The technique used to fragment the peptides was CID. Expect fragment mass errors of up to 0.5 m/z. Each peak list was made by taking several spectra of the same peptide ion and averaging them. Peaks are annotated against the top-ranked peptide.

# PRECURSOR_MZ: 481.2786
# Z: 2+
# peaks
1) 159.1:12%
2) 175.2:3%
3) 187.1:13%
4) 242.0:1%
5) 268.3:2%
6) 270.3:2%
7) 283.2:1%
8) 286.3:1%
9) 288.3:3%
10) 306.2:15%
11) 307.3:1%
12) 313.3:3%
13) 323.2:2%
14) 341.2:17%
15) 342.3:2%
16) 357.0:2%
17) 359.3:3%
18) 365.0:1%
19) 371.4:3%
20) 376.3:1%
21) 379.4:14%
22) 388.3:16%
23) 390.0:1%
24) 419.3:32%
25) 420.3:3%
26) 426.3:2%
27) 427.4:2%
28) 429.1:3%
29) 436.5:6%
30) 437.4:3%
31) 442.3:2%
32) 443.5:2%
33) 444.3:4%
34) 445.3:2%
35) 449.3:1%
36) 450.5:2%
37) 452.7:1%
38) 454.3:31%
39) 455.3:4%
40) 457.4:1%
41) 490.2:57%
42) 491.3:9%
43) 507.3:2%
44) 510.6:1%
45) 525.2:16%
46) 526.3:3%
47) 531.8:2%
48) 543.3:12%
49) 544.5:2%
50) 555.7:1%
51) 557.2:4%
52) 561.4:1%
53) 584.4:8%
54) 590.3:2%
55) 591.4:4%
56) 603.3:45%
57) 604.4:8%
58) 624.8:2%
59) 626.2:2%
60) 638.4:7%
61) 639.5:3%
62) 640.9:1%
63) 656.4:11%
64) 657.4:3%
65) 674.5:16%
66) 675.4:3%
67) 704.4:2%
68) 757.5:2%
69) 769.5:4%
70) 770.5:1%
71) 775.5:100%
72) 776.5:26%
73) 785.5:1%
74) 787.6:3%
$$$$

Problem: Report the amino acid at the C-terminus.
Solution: R, arginine.

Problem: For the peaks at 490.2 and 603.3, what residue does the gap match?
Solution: The separation is 113.1, consistent with leucine or isoleucine (L/I) at residue mass 113.1.

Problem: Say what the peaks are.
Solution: y1 175.2; y2 306.2; y3 419.3; y4 490.2; y5 603.3; y6 674.5; y7 775.5; y7 2+ 388.3; b2 187.1; b4 359.3; b6 543.3; b7 656.4; y7-H2O 2+ 379.4; b4-H2O 341.2; b5-H2O 454.3; b7-H2O 638.4; b8-H2O 769.5; a2 159.1; a5 444.3; y3 M+1 420.3; b5-H2O M+1 455.3; y4 M+1 491.3; y5 M+1 604.4; b7-H2O M+1 639.5; y6 M+1 675.4; b8-H2O M+1 770.5; y7 M+1 776.5

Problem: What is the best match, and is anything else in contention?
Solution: SVTALALMR (almost certain, 99%)

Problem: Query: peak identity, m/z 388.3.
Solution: That peak, m/z 388.3, is y7 2+: the last 7 residues (TALALMR), charge 2+.

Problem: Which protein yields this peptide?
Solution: Glutathione import ATP-binding protein GsiA (gsiA, P75796), residues 56 to 64.

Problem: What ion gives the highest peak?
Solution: At m/z 775.5: y7, corresponding to the last 7 residues (TALALMR), charge 1+.

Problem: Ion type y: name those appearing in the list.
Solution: y1, y2, y3, y4, y5, y6 and y7.